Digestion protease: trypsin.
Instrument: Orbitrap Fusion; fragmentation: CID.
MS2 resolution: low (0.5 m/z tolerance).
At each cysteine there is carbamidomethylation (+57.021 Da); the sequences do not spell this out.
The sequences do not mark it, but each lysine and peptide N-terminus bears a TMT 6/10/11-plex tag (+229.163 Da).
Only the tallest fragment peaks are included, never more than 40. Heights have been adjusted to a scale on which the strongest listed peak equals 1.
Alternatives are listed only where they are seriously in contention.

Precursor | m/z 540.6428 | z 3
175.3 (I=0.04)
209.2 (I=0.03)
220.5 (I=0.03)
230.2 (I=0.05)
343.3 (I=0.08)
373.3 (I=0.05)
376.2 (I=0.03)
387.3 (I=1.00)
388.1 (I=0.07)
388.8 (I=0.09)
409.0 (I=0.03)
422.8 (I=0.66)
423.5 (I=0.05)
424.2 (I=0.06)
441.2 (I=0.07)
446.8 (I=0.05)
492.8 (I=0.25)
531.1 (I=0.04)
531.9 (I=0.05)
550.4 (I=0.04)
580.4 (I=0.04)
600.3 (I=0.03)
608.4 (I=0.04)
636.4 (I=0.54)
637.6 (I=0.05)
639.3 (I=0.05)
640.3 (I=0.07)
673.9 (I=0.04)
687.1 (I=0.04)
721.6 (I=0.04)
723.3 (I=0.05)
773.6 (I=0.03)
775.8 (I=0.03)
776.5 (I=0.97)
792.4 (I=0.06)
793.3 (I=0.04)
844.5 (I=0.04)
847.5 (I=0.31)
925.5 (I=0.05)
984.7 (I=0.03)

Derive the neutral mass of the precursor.
From (m/z − 1.00728) × 3 we get 1618.907 Da.

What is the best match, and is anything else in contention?
1. LPPVHAPEEFVR (prob. 99%)

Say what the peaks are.
y1+ (175.3), y4+ (550.4), y6+ (776.5), y6++ (388.8), y7+ (847.5), y7++ (424.2), y8+ (984.7), y8++ (492.8), y11++ (639.3), b1+ (343.3), b4+ (636.4), b5+ (773.6), b5++ (387.3), b6+ (844.5), b6++ (422.8), b9++ (600.3), b10++ (673.9), b4+ 13C (637.6)